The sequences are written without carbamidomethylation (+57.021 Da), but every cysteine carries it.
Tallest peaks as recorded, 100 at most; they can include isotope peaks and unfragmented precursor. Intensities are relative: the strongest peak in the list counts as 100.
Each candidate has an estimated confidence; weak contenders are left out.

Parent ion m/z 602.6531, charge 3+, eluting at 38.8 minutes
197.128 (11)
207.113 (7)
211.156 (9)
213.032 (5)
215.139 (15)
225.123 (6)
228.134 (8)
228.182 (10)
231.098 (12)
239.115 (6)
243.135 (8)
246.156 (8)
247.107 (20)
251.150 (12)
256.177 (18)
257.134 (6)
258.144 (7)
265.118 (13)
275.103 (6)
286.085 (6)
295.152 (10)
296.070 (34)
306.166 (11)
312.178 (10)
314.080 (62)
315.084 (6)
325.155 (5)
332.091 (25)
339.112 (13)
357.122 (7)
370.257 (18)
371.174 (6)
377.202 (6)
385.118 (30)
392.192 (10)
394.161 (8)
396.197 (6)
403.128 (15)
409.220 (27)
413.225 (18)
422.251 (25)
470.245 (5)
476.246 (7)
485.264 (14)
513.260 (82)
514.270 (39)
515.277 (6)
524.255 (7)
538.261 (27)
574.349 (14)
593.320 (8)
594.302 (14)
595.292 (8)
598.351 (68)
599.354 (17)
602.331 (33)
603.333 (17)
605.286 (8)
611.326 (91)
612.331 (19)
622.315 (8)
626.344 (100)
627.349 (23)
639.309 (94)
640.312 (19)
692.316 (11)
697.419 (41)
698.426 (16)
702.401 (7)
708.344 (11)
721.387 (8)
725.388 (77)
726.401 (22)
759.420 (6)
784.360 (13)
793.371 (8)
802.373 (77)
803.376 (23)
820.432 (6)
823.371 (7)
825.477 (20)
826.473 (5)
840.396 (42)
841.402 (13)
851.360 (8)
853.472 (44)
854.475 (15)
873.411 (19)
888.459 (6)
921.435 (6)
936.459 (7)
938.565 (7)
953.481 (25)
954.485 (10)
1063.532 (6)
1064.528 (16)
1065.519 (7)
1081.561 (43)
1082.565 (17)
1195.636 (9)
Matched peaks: y2 +HR (312.178); y3 +T (413.225); y5 +PT (611.326); y5++ (306.166); y7 +DN (840.396); y8 +L (953.481); b2 +RV (256.177); b4 +PC (513.260); b4++ (257.134); b5 +L (626.344); b7 +VQ (853.472); y2-NH3 (295.152); y3-NH3 (396.197); y5-H2O (593.320); y5-NH3 (594.302); y6-NH3 (708.344); y7-NH3 (823.371); y8-NH3 (936.459); y9-H2O (1063.532); a2 (228.182); a4 (485.264); a5 (598.351); a7 (825.477); int(PCL) (371.174); int(VPCL) (470.245); a5 13C (599.354); y5 13C (612.331); b5 13C (627.349); a7 13C (826.473); y7 13C (841.402); b7 13C (854.475); y8 13C (954.485)
Match: RVPCLVQLDNPTTHR
How sure: very strong, 99%
Theoretical neutral mass: 1804.9366 Da
Backbone bonds with an ion: 8 of 14
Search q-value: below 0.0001
From protein: Uncharacterized protein (LMXM_26_2250, E9AYK5)
Position in protein: 488-502
Protein's organism: Leishmania mexicana
Measured neutral mass: 1804.937 Da

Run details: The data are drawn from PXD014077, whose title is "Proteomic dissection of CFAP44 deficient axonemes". The sample was prepared from Leishmania mexicana MHOM/GT/2001/U1103. The study asks how loss of the axonemal protein CFAP44 changes the protein composition of the Leishmania mexicana flagellar axoneme. Flagellar skeletons were purified from CFAP44 knockout promastigotes and the parental Cas9 T7 line and compared by label-free quantitative proteomics. Sample details: strain: MHOM/GT/2001/U1103 Cas9 T7; material: flagellar skeletons (axonemes) of promastigotes; genotype: parental (Cas9 T7); extract: detergent- and salt-insoluble flagellar skeleton fraction. The sample was digested using trypsin. The measurements used Q Exactive as the mass spectrometer and HCD for fragmentation.